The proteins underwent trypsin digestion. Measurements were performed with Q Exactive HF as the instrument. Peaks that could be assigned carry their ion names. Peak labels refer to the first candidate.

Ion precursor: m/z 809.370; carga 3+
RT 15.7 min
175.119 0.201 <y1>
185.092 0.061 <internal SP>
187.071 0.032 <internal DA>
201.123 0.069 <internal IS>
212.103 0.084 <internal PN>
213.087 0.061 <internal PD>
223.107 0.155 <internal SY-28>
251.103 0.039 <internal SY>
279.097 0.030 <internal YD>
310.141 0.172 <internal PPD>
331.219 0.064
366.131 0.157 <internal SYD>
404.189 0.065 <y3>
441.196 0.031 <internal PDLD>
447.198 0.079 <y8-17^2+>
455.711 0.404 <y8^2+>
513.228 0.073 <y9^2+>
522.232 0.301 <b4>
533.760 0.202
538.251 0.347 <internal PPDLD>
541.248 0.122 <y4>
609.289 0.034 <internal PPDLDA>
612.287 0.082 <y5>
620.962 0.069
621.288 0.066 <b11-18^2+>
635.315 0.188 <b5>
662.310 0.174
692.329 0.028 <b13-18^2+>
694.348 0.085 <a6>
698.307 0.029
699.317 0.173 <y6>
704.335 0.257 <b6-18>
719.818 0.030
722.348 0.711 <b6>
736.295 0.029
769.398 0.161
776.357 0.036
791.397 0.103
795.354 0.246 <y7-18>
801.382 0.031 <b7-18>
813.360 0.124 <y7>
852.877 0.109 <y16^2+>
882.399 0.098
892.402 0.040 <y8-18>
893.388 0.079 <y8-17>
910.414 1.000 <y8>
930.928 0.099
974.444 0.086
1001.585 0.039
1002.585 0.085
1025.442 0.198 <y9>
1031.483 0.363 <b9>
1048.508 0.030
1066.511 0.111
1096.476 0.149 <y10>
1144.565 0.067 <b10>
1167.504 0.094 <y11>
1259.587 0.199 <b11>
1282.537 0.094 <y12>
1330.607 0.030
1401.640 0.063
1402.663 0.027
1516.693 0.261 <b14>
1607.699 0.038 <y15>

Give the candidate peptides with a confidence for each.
{"RSYDISPPDLDAADPNSAHNDR": "99%"}

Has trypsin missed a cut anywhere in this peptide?
Yes; the enzyme missed 1, after R1.

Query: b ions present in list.
b4, b5, b6, b9, b10, b11 and b14.

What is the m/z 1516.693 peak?
For m/z 1516.693, the assignment is b14: the first 14 residues (RSYDISPPDLDAAD), charge 1+.